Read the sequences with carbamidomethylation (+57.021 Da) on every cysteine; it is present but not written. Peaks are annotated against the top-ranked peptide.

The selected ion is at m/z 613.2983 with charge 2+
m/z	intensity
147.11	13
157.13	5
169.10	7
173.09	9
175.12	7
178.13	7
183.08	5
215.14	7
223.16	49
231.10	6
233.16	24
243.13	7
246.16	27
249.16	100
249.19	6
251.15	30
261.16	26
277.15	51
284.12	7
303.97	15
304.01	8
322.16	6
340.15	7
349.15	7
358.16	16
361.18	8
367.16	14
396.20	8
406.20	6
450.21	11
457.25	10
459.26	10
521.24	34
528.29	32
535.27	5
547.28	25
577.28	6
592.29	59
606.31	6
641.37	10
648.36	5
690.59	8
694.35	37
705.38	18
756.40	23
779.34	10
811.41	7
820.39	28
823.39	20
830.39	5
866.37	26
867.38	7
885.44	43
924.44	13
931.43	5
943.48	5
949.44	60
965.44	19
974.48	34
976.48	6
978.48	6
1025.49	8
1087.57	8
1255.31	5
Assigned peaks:
| m/z | ion |
|---|---|
| 175.12 | y1 |
| 322.16 | y2 |
| 450.21 | y3 |
| 521.24 | y4 |
| 592.29 | y5 |
| 705.38 | y6 |
| 820.39 | y7 |
| 949.44 | y8 |
| 277.15 | b2 |
| 406.20 | b3 |
| 457.25 | y4-CH4SO |
| 528.29 | y5-CH4SO |
| 641.37 | y6-CH4SO |
| 756.40 | y7-CH4SO |
| 885.44 | y8-CH4SO |
| 931.43 | y8-H2O |
| 249.16 | a2 |
| 340.15 | int LED-H2O |
| 358.16 | int LED |
Sequence: YLEDIAAQM[+15.9949]R (prob. 0.99)
Formula: C52H84N14O18S
Error: +1.0 ppm
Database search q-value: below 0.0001
Protein: ATP-dependent 6-phosphofructokinase (PFKP, E1BCW3)
Observed mass: 1224.582 Da
Looks chimeric with: EATTEFSVDAR [z=2] - y2 246.16, y3 361.18, y5 547.28, y6 694.35, y7 823.39, y8 924.44, y9 1025.49

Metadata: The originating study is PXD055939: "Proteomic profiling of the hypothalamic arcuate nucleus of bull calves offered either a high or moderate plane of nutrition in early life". Organism of origin: Bos taurus. Sample details: material: hypothalamic arcuate nucleus. Protease: trypsin. Measured on Q Exactive HF (HCD).